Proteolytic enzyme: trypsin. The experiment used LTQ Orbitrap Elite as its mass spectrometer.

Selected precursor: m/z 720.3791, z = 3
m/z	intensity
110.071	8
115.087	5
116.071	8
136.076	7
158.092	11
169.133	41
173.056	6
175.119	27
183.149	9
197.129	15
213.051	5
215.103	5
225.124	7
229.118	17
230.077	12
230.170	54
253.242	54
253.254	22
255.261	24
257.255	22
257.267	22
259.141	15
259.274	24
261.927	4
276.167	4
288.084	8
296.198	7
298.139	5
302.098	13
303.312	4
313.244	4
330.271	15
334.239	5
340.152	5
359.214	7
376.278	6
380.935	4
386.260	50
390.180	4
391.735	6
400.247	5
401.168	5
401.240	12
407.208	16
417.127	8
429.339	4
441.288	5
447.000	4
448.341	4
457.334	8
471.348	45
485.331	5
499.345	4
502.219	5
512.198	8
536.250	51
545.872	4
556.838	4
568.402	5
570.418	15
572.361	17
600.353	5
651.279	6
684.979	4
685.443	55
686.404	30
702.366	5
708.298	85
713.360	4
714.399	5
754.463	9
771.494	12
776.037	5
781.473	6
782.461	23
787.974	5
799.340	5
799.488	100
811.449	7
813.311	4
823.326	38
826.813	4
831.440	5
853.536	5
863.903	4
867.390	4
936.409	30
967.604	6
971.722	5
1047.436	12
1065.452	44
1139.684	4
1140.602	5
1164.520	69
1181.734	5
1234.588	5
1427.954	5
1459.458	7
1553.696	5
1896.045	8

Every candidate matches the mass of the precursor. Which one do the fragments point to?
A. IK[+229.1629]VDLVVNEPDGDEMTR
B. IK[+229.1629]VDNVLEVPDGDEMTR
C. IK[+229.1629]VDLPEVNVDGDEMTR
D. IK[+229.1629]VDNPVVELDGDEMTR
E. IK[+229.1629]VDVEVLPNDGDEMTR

The answer is D.

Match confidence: near certain
Ions assigned: 158.092 is y1-NH3; 169.133 is int PV-CO; 173.056 is int DG; 175.119 is y1; 197.129 is int PV; 215.103 is int VD; 229.118 is int VE; 230.077 is int DN; 230.170 is tag ion; 259.141 is y2-NH3; 276.167 is y2; 288.084 is int DGD; 296.198 is int PVV; 302.098 is int GDE; 390.180 is y3-NH3; 391.735 is b5-NH3++; 400.247 is b5++; 401.168 is int LDGD; 407.208 is y3; 417.127 is int DGDE; 429.339 is int K[+229.1629]V-CO; 457.334 is int K[+229.1629]V; 471.348 is b2; 536.250 is y4; 570.418 is b3; 572.361 is int K[+229.1629]VD; 651.279 is y5; 685.443 is b4; 686.404 is int K[+229.1629]VDN; 708.298 is y6; 771.494 is a5; 781.473 is b5-H2O; 782.461 is b5-NH3; 799.488 is b5; 823.326 is y7; 936.409 is y8; 1047.436 is y9-H2O; 1065.452 is y9; 1164.520 is y10